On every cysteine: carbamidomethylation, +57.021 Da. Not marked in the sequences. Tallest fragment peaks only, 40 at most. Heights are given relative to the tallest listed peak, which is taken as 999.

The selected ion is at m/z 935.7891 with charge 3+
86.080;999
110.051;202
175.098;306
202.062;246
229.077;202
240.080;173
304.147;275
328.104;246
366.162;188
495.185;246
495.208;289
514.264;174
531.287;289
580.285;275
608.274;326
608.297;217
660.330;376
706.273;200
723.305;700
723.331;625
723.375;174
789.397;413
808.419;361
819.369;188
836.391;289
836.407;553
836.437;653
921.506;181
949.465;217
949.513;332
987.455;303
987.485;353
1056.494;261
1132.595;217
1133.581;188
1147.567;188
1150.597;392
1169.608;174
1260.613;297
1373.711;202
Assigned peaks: 531.287 = y4; 660.330 = y5 +E; 495.185 = b4; 608.274 = b5 +L; 723.305 = b6 +D; 836.391 = b7 +I; 949.465 = b8 +L; 514.264 = y4-NH3; 987.455 = y8-H3PO4; 836.407 = y14-H3PO4++; 706.273 = b6-NH3; 819.369 = b7-NH3; 580.285 = a5
Candidate: NNEHLDILSNIAIICS[Phospho]EEENIER
Match probability: 0.80
Other possibilities: NNEHLDILS[Phospho]NIAIICSEEENIER - 0.10
Observed mass: 2804.345 Da

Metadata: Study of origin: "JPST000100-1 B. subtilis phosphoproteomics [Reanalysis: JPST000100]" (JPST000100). Sample origin: Bacillus subtilis. The sample: extract: phosphopeptide enrichment. Proteolysis was carried out with trypsin. Run on TripleTOF 5600.